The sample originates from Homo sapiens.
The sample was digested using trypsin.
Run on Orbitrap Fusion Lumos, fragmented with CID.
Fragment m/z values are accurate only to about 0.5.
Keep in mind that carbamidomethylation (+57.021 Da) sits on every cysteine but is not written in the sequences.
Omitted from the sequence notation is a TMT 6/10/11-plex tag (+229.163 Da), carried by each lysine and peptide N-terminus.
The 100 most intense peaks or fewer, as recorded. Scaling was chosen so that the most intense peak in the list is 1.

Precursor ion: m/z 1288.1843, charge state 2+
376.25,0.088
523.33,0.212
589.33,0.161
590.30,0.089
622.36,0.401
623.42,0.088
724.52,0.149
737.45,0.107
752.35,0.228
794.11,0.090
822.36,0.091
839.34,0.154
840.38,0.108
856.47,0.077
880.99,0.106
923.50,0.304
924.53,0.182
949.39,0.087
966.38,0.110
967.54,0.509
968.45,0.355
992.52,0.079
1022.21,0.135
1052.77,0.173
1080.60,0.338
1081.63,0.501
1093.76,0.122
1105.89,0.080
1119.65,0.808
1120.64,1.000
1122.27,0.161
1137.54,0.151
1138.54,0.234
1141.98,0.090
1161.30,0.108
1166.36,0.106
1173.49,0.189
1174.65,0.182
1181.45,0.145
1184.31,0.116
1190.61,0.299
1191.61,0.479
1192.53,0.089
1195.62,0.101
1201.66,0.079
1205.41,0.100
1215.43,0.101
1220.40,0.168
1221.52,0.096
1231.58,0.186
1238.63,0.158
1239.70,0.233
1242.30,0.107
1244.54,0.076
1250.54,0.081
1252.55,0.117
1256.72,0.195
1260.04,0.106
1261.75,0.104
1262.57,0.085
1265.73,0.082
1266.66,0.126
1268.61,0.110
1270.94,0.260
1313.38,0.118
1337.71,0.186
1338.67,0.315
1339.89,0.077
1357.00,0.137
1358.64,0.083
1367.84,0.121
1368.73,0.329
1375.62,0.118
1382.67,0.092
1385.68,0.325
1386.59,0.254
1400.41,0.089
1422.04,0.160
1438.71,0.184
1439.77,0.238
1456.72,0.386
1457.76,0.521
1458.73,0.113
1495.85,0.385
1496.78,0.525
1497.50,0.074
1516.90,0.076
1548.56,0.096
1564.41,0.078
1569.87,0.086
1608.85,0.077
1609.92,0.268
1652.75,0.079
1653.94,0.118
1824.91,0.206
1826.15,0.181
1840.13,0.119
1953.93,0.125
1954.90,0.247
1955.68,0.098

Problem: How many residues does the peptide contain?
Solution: Number of residues: 19.

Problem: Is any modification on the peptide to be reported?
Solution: Modifications to report: none.

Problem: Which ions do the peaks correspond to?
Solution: 376.25: y_1, 523.33: y_2, 622.36: y_3, 737.45: y_4, 923.50: y_5, 1119.65: y_7, 1190.61: y_8, 1337.71: y_9, 1495.85: y_11, 1608.85: y_12, 589.33: b_4, 752.35: b_5, 839.34: b_6, 967.54: b_7, 1080.60: b_8, 1137.54: b_9, 1238.63: b_10, 1385.68: b_11, 1456.72: b_12, 1652.75: b_14, 1953.93: b_16, 822.36: b_6-NH3, 949.39: b_7-H2O, 1439.77: b_12-NH3, 1438.71: y_10 or b_12-H2O, 623.42: y_3 isotope, 924.53: y_5 isotope, 968.45: b_7 isotope, 1386.59: b_11 isotope

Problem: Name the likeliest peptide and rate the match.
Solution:
1. SASNYSQLGTFAPVWDVFK (99%)